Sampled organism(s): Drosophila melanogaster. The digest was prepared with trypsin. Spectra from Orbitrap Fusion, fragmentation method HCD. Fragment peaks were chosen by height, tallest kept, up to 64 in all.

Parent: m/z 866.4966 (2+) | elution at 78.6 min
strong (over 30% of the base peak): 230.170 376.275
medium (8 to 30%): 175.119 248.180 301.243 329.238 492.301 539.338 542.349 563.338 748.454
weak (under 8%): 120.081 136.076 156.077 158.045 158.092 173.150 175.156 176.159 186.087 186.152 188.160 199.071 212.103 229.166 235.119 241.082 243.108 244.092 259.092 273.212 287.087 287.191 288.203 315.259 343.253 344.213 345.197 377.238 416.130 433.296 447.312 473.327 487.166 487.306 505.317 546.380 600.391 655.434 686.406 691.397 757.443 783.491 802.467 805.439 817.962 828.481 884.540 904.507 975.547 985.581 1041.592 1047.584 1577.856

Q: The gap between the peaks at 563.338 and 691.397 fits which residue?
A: Observed difference: 128.059. Matching residue: glutamine (Q). Residue mass: 128.059.

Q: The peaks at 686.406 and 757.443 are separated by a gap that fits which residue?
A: The two peaks differ by 71.037; this matches alanine (A), residue mass 71.037.

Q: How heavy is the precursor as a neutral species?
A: 1730.979 Da, calculated as (m/z − 1.00728) × 2.

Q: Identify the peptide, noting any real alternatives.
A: [TMT6plex]-VYAQGGVAAFYK[TMT6plex]
ID confidence: 99%
Close rivals: nothing close

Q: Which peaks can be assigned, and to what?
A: imm. F = 120.081, imm. Y = 136.076, whole tag = 230.170, internal QGG = 243.108, a1 = 301.243, b1 = 329.238, y1 = 376.275, b2 = 492.301, y2 = 539.338, b3 = 563.338, y3 = 686.406, b4 = 691.397, y4 = 757.443, b6 = 805.439, y5 = 828.481, b7 = 904.507, b8 = 975.547, y8 = 1041.592

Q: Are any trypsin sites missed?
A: No missed cleavages.

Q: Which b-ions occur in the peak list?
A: b1, b2, b3, b4, b6, b7 and b8.

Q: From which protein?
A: Mitochondrial carrier protein Rim2 (Rim2, Q9VQ37), residues 214 to 225.